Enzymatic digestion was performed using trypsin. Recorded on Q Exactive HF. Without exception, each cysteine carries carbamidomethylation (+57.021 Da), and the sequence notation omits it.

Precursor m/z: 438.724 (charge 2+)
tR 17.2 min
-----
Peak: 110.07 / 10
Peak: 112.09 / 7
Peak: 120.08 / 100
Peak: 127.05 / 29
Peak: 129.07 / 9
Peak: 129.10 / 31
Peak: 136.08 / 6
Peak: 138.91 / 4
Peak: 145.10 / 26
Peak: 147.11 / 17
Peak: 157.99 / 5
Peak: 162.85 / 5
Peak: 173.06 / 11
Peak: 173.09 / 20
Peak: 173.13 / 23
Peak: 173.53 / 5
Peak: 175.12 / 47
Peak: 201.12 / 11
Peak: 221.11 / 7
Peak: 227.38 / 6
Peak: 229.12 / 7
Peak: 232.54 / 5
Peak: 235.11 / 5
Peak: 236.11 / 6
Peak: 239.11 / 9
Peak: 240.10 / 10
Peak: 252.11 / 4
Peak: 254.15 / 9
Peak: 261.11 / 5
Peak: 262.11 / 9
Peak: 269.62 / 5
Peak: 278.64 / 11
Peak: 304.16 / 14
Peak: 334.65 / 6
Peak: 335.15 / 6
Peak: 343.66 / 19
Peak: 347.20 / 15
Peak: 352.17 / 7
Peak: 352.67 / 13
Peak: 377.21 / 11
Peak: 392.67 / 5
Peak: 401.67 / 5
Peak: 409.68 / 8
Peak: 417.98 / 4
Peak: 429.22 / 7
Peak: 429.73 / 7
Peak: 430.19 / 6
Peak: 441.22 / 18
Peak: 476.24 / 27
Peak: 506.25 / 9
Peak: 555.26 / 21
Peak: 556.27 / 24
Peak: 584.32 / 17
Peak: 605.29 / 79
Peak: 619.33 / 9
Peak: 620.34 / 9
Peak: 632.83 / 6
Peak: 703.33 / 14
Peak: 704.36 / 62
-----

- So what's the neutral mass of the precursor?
  875.433 Da, obtained as 2 × (m/z − 1.00728).

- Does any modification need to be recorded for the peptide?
  The answer is no.

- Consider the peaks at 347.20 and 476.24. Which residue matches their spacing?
  Taking the difference yields 129.04, in agreement with glutamate (E), residue mass 129.04.

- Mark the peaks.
  175.12 is y1 +R | 347.20 is y3 +TA | 476.24 is y4 +E | 605.29 is y5 +E | 704.36 is y6 +V | 173.09 is b2 +AT | 254.15 is b3-H2O | 145.10 is a2 | 112.09 is imm. R-NH3

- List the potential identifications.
  * ATVEETAR	confident

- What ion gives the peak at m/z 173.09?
  m/z 173.09 is assigned as b2, that is, the first 2 residues (AT), charge 1+.

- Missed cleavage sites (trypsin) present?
  There are none.

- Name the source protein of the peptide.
  N-acetylglucosamine-1-phosphodiester alpha-N-acetylglucosaminidase (NAGPA, Q9UK23), residues 121 to 128.